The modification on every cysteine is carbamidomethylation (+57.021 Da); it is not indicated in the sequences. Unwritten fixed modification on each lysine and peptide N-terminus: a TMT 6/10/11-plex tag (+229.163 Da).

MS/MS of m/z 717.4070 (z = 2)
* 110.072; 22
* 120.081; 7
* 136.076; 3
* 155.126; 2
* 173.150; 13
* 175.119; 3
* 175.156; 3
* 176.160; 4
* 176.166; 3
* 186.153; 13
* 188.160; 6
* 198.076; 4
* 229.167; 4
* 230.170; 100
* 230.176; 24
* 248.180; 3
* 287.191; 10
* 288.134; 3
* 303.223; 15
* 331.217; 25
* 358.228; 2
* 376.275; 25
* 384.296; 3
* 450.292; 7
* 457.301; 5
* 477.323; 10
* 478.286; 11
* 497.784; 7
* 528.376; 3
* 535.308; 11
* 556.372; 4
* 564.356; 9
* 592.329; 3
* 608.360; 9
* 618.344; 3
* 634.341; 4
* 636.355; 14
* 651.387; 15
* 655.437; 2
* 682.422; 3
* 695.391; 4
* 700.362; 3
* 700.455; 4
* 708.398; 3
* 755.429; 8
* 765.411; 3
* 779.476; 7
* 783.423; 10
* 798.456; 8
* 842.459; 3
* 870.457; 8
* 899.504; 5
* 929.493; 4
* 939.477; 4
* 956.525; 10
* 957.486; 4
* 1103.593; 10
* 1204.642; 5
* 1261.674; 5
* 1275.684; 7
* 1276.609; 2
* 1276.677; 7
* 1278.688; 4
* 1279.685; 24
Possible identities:
* TFGTFSSTK (prob. 99%)
Molecular formula: C60[13C]8H106N12[15N]2O19 | Matched intensity: 60% | Bond coverage: 8 of 8 | Organism: Homo sapiens | Precursor neutral mass: 1432.799 Da
Fragment matches: 376.275 (y1), 477.323 (y2), 564.356 (y3), 651.387 (y4), 798.456 (y5), 899.504 (y6), 956.525 (y7), 1103.593 (y8), 331.217 (b1), 478.286 (b2), 535.308 (b3), 636.355 (b4), 783.423 (b5), 870.457 (b6), 957.486 (b7), 618.344 (b4-H2O), 765.411 (b5-H2O), 939.477 (b7-H2O), 303.223 (a1), 450.292 (a2), 608.360 (a4), 755.429 (a5), 842.459 (a6), 929.493 (a7), 708.398 (precursor-H2O^2+), 120.081 (imm F), 230.170 (whole tag)

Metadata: Taxonomy: Homo sapiens. Human cells were infected with SARS-CoV-2 and their proteome and translatome were profiled at 2, 6, 10 and 24 hours after infection. Samples were multiplexed with TMT labelling, with a bridge channel of control sample, and the pooled multiplex was fractionated by high-pH reversed-phase chromatography. Sample details: run type: fraction series; material: cells; fraction: 7. enzyme=trypsin. Which instrument and fragmentation? Q Exactive HF and HCD.